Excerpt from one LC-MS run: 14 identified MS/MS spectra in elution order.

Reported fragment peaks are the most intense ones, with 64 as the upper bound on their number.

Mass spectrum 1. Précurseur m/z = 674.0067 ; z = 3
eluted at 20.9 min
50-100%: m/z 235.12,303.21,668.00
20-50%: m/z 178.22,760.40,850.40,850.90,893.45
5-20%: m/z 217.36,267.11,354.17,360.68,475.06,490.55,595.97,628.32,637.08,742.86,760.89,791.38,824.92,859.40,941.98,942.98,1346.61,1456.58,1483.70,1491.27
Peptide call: HPHEPHEHGRPPPPDKR - 90%
Precursor mass error: +2.3 ppm
Explained intensity: 76%
Measured neutral mass: 2018.998 Da
Peak labels: 235.12 (b2), 267.11 (int(HE)), 303.21 (y2), 354.17 (b3-H2O), 595.97 (y15 3+), 628.32 (y16 3+), 668.00 (precursor-H2O 3+), 760.40 (y13 2+), 824.92 (y14 2+), 850.40 (b15-H2O 2+), 850.90 (b15-H2O 2+ isotope), 859.40 (b15 2+), 893.45 (y15 2+), 941.98 (y16 2+)

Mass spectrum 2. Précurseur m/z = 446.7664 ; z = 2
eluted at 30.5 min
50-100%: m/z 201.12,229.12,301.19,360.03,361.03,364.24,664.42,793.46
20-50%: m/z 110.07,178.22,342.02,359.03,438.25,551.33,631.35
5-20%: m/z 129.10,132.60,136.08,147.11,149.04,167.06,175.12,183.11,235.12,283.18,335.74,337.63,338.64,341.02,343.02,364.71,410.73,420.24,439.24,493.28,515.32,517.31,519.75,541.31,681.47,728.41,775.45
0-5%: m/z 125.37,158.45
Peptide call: VEILHPGK - 99%
Precursor mass error: +0.5 ppm
Explained intensity: 63%
Measured neutral mass: 891.518 Da
Peak labels: 110.07 (imm H), 129.10 (y1-H2O), 147.11 (y1), 201.12 (a2), 229.12 (b2), 235.12 (int(HP)), 283.18 (y3-H2O), 301.19 (y3), 364.24 (int(ILH)), 364.71 (b7-H2O 2+), 420.24 (y4-H2O), 438.25 (y4), 493.28 (int(EILH)), 551.33 (y5), 664.42 (y6), 728.41 (b7-H2O), 775.45 (y7-H2O), 793.46 (y7)

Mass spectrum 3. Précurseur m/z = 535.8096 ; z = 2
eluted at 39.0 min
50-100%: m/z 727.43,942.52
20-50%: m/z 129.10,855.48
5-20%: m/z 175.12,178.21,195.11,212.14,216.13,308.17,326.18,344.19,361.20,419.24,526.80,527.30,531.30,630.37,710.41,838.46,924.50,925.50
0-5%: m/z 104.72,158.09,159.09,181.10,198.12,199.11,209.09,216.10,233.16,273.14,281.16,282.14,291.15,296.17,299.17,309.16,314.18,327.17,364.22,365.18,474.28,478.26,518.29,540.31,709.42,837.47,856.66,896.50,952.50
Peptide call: KSQPVGLWR - 99%
Precursor mass error: +1.3 ppm
Explained intensity: 73%
Measured neutral mass: 1069.605 Da
Peak labels: 158.09 (y1-NH3), 159.09 (imm W), 175.12 (y1), 198.12 (b2-H2O), 199.11 (b2-NH3), 216.10 (int(SQ)), 216.13 (b2), 299.17 (b6 2+), 326.18 (b3-H2O), 327.17 (b3-NH3), 344.19 (b3), 361.20 (y2), 364.22 (y6 2+), 474.28 (y3), 526.80 (precursor-H2O 2+), 527.30 (precursor-NH3 2+), 531.30 (y4), 540.31 (b5), 630.37 (y5), 727.43 (y6), 838.46 (y7-NH3), 855.48 (y7), 896.50 (b8), 924.50 (y8-H2O), 925.50 (y8-NH3), 942.52 (y8)

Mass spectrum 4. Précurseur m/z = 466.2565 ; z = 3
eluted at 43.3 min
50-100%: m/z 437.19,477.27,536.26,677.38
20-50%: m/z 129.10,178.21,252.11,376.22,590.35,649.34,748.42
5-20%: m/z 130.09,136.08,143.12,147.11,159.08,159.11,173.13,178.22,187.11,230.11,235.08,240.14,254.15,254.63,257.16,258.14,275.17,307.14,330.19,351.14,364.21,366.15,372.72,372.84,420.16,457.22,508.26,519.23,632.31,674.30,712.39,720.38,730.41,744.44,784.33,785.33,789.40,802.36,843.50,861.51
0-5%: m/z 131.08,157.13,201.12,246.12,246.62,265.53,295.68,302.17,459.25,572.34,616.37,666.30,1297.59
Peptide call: NHNAVLASLTTQK - 99%
Precursor mass error: +0.5 ppm
Explained intensity: 78%
Measured neutral mass: 1395.748 Da
Peak labels: 129.10 (y1-H2O), 130.09 (y1-NH3), 131.08 (int(AS-CO)), 147.11 (y1), 159.08 (int(AS)), 173.13 (int(SL-CO)), 201.12 (int(SL)), 230.11 (int(TQ)), 235.08 (b2-NH3), 252.11 (b2), 257.16 (y2-H2O), 258.14 (y2-NH3), 275.17 (y2), 295.68 (y5 2+), 330.19 (y6-H2O 2+), 366.15 (b3), 376.22 (y3), 420.16 (b4-NH3), 437.19 (b4), 459.25 (y4-H2O), 477.27 (y4), 508.26 (a5), 519.23 (b5-NH3), 536.26 (b5), 572.34 (y5-H2O), 590.35 (y5), 632.31 (b6-NH3), 649.34 (b6), 677.38 (y6), 720.38 (b7), 730.41 (y7-H2O), 748.42 (y7), 789.40 (b8-H2O), 843.50 (y8-H2O), 861.51 (y8)

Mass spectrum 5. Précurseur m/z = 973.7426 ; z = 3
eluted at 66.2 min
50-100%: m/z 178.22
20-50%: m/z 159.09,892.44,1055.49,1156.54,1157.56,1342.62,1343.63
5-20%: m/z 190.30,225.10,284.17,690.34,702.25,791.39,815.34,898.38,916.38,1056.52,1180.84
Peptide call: SHSDQM[+15.9949]LTC[+57.0215]NSDGQWTYTTFC[+57.0215]VHK - 90%
Precursor mass error: +0.1 ppm
Explained intensity: 59%
Measured neutral mass: 2918.206 Da
Peak labels: 159.09 (imm W), 225.10 (b2), 284.17 (y2), 690.34 (y5), 702.25 (b6), 791.39 (y6), 815.34 (b7), 892.44 (y7), 898.38 (b8-H2O), 916.38 (b8), 1055.49 (y8), 1156.54 (y9), 1342.62 (y10)

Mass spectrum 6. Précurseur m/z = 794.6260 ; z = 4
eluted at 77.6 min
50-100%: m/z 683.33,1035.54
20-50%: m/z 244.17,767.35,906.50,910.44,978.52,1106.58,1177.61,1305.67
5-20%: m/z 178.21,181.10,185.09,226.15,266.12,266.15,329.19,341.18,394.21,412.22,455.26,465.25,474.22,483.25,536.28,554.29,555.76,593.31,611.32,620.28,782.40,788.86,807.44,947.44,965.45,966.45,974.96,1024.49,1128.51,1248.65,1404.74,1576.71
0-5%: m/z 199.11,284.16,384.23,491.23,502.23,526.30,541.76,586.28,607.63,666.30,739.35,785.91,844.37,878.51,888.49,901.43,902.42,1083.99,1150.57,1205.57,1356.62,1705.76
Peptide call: HQPQEFPTYVEPTNDEIC[+57.0215]EAFRKDPK - 90%
Precursor mass error: +1.0 ppm
Explained intensity: 42%
Measured neutral mass: 3174.475 Da
Peak labels: 181.10 (int(PT-H2O)), 199.11 (int(PT)), 226.15 (y2-H2O), 244.17 (y2), 266.12 (b2), 341.18 (y3-H2O), 474.22 (b8-H2O 2+), 491.23 (b4), 502.23 (int(PQEF)), 555.76 (b9-H2O 2+), 620.28 (b5), 683.33 (y17 3+), 739.35 (a6), 767.35 (b6), 901.43 (y15-H2O 2+), 910.44 (y15 2+), 947.44 (b8-H2O), 965.45 (b8), 966.45 (y16-NH3 2+), 974.96 (y16 2+), 1024.49 (y17 2+), 1128.51 (b9), 1150.57 (y9), 1356.62 (b11)

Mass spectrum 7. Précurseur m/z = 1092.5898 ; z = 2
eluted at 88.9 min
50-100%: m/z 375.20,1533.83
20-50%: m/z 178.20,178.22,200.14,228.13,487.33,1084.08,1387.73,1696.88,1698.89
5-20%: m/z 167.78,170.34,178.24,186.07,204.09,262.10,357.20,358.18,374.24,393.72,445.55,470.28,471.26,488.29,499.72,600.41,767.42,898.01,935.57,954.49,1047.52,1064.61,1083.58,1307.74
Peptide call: QVFLYPEKDEPTHILNIK - 99%
Precursor mass error: +1.1 ppm
Explained intensity: 71%
Measured neutral mass: 2183.165 Da
Peak labels: 200.14 (a2), 228.13 (b2), 357.20 (b3-H2O), 358.18 (b3-NH3), 374.24 (y3), 375.20 (b3), 470.28 (b4-H2O), 471.26 (b4-NH3), 487.33 (y4), 488.29 (b4), 600.41 (y5), 767.42 (y13 2+), 935.57 (y8), 954.49 (b16-NH3 2+), 1064.61 (y9), 1083.58 (precursor-H2O 2+), 1084.08 (precursor-NH3 2+), 1307.74 (y11), 1533.83 (y13), 1696.88 (y14)

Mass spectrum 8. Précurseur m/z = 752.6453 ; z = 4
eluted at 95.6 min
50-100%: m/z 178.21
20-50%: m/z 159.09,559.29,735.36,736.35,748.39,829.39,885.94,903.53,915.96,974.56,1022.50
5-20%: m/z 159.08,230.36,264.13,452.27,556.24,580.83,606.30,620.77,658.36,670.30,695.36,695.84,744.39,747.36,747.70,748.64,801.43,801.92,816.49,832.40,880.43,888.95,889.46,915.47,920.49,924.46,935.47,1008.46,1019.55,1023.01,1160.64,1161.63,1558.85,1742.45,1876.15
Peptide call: QYQGHLAVTTHGLPC[+57.0215]LAWASAQAKALSK - 90%
Precursor mass error: +0.8 ppm
Explained intensity: 39%
Measured neutral mass: 3006.552 Da
Peak labels: 159.09 (imm W), 264.13 (a2), 452.27 (y9 2+), 580.83 (y11 2+), 744.39 (y14-NH3 2+), 748.39 (precursor-NH3 4+), 748.64 (precursor-NH3 4+ isotope), 801.43 (y15 2+), 801.92 (y15 2+ isotope), 816.49 (y8), 832.40 (b15 2+), 880.43 (b8-NH3), 888.95 (b16 2+), 903.53 (y9), 915.96 (b17-NH3 2+), 924.46 (b17 2+), 974.56 (y10), 1160.64 (y11)

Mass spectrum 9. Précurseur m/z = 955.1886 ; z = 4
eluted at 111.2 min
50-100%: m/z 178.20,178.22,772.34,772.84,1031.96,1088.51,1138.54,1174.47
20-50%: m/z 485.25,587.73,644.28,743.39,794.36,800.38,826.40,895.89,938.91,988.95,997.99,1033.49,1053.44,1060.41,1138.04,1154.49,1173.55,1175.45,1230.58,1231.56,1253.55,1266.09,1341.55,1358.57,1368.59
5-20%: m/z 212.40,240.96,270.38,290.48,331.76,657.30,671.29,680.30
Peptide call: GMVHDENYNNLANAVISVSGINHDVTSGDHGDYFR - 90%
Precursor mass error: +1.7 ppm
Explained intensity: 66%
Measured neutral mass: 3816.725 Da
Peak labels: 485.25 (y3), 587.73 (b10 2+), 644.28 (b11 2+), 657.30 (y5), 671.29 (b12-NH3 2+), 772.34 (b14 2+), 772.84 (b14 2+ isotope), 794.36 (y6), 938.91 (y17 2+), 1031.96 (y19 2+), 1053.44 (y9), 1060.41 (b9), 1088.51 (y20 2+), 1138.04 (y21 2+), 1138.54 (y21 2+ isotope), 1154.49 (y10), 1173.55 (y22 2+), 1174.47 (b10), 1230.58 (y23 2+), 1253.55 (y11), 1266.09 (y24 2+), 1341.55 (b12-NH3), 1358.57 (b12), 1368.59 (y12)

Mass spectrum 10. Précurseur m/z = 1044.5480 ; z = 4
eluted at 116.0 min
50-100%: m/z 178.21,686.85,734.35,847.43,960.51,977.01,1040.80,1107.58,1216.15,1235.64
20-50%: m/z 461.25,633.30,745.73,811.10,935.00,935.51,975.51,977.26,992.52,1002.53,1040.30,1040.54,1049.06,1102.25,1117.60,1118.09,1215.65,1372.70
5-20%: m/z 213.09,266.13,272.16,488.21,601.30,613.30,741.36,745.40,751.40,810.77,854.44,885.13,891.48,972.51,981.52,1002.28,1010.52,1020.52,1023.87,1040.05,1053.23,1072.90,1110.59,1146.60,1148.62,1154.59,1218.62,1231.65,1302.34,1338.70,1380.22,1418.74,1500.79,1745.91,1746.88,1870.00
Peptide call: LGTPDFQLFKNGVAQEPVHLDSPAIKHQFLLTGDTQGR - 90%
Precursor mass error: +0.7 ppm
Explained intensity: 64%
Measured neutral mass: 4174.163 Da
Peak labels: 213.09 (int(PD)), 266.13 (int(HQ)), 272.16 (b3), 461.25 (y4), 488.21 (int(PDFQ)), 601.30 (int(PDFQL)), 613.30 (b6-H2O), 633.30 (y6), 686.85 (y12 2+), 734.35 (y7), 741.36 (b7-H2O), 745.40 (y20 3+), 745.73 (y20 3+ isotope), 810.77 (y22 3+), 811.10 (y22 3+ isotope), 847.43 (y8), 854.44 (b8-H2O), 891.48 (y16 2+), 935.00 (y17 2+), 935.51 (y17 2+ isotope), 960.51 (y9), 992.52 (y18 2+), 1040.05 (b19 2+), 1040.30 (precursor-NH3 4+), 1040.54 (y19-NH3 2+), 1049.06 (y19 2+), 1107.58 (y10), 1117.60 (y20 2+), 1118.09 (y20 2+ isotope), 1215.65 (y22 2+), 1216.15 (y22 2+ isotope), 1218.62 (y11-NH3), 1235.64 (y11), 1372.70 (y12), 1500.79 (y13)

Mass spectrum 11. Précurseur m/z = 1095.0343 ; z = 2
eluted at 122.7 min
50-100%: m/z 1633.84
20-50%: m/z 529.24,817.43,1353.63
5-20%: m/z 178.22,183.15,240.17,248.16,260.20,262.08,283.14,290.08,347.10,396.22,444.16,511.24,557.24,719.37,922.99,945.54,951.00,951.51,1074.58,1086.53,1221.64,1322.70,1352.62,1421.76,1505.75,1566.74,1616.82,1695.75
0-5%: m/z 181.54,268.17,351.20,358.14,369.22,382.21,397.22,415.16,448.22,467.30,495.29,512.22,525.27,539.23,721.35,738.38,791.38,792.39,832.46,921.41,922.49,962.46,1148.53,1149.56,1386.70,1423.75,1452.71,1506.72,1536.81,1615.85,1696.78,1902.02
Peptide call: VPANLENVGFEVETAEDDLK - 90%
Precursor mass error: +0.2 ppm
Explained intensity: 11%
Measured neutral mass: 2188.054 Da
Peak labels: 240.17 (a3), 260.20 (y2), 268.17 (b3), 382.21 (b4), 467.30 (a5), 495.29 (b5), 721.35 (b7-NH3), 738.38 (b7), 791.38 (y7), 1086.53 (precursor-NH3 2+), 1148.53 (y10), 1352.62 (y12)
Further peaks fit a co-eluting peptide: C[+57.0215]EGPIPDVTFELLREGETK [z=2] - 248.16 (y2), 290.08 (b2), 347.10 (b3), 444.16 (b4), 557.24 (b5), 719.37 (y6), 832.46 (y7), 945.54 (y8), 1074.58 (y9), 1221.64 (y10), 1322.70 (y11), 1421.76 (y12), 1633.84 (y14)

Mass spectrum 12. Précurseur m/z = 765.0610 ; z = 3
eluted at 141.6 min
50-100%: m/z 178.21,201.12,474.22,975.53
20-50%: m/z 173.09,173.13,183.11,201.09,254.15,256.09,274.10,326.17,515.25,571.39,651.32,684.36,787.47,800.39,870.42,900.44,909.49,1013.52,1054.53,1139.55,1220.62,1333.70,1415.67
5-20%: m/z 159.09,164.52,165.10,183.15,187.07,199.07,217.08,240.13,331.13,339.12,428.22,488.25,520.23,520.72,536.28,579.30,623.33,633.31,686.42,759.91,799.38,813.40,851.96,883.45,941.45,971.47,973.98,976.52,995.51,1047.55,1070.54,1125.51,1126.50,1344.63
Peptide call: AEFQDALGKLNMGMTDLLGLR - 99%
Precursor mass error: +0.2 ppm
Explained intensity: 24%
Measured neutral mass: 2292.161 Da
Peak labels: 173.09 (a2), 201.09 (b2), 571.39 (y5), 651.32 (b12-NH3 2+), 686.42 (y6), 759.91 (y14 2+), 787.47 (y7), 851.96 (y16 2+), 909.49 (y17 2+), 975.53 (y9), 1220.62 (y11), 1333.70 (y12)

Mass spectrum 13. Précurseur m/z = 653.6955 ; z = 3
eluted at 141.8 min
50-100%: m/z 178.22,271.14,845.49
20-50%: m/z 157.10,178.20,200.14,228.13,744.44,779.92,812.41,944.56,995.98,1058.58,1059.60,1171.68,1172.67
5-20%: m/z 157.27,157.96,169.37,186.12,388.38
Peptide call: GVNLQEFLNVTSIHLFK - 90%
Precursor mass error: +1.1 ppm
Explained intensity: 55%
Measured neutral mass: 1958.065 Da
Peak labels: 157.10 (b2), 200.14 (int(NL-CO)), 228.13 (int(NL)), 271.14 (b3), 744.44 (y6), 779.92 (y13-NH3 2+), 845.49 (y7), 944.56 (y8), 1058.58 (y9), 1171.68 (y10), 1172.67 (y10 isotope)

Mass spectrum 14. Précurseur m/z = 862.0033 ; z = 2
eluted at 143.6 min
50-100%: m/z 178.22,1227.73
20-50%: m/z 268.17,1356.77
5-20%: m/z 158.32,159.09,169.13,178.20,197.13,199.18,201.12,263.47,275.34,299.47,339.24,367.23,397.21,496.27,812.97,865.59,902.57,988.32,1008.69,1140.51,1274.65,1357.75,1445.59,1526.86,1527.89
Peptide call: VPAVEPLDSLTLSLLR - 90%
Precursor mass error: -0.4 ppm
Explained intensity: 58%
Organism: Macaca mulatta
Measured neutral mass: 1721.992 Da
Peak labels: 169.13 (a2), 197.13 (b2), 201.12 (int(SL)), 268.17 (b3), 339.24 (a4), 367.23 (b4), 397.21 (int(PAVE)), 496.27 (b5), 902.57 (y8), 1227.73 (y11), 1356.77 (y12), 1526.86 (y14)

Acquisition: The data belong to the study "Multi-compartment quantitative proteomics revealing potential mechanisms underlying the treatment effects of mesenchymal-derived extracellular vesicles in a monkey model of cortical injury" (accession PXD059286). Sample source (organism): Macaca mulatta. The sample: material: depleted plasma; health: cortical injury of primary motor cortex; time: 14 days after injury (before second infusion). The digesting enzyme was trypsin. Measured on Orbitrap Fusion Lumos (HCD).